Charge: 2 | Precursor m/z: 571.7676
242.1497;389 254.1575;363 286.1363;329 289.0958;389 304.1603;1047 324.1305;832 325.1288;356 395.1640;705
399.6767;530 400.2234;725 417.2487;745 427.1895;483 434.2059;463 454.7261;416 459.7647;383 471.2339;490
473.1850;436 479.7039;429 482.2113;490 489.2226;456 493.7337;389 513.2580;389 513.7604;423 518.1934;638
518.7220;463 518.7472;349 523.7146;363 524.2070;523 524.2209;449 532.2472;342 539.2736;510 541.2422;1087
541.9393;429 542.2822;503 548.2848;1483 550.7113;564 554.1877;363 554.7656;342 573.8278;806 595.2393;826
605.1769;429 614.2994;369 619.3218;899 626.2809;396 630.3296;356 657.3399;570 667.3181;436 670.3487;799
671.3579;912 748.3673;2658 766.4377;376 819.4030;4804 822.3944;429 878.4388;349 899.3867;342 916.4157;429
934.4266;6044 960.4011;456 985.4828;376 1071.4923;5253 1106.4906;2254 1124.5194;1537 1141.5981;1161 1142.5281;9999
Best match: AHDAEAMIER
Conf.: 0.99
Also possible: none
Mods: none; Chemical formula: C46H75N15O17S; Precursor mass error: +1.8 ppm; Bond coverage: 8 of 9; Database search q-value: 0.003; Taxon: Brucella abortus; Order taken from the database: E9-R10
Ions assigned:
ion	m/z
y2	304.1603
b3	324.1305
b4	395.1640
y3-NH3	400.2234
y3	417.2487
b5	524.2070
y4	548.2848
b6	595.2393
y5	619.3218
y6	748.3673
y7	819.4030
y8-H2O	916.4157
y8	934.4266
y9	1071.4923
precursor	1142.5281

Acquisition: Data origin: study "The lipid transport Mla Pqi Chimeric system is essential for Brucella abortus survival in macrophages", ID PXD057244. The sample was prepared from Brucella abortus. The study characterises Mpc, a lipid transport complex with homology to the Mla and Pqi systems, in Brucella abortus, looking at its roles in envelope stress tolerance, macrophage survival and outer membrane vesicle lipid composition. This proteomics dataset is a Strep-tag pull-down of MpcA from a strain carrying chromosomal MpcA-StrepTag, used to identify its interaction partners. Sample conditions: material: cell lysate; extract: Strep-tag affinity pull-down of MpcA (MagStrep XT beads). Digestion enzyme: trypsin. Which instrument? timsTOF Pro.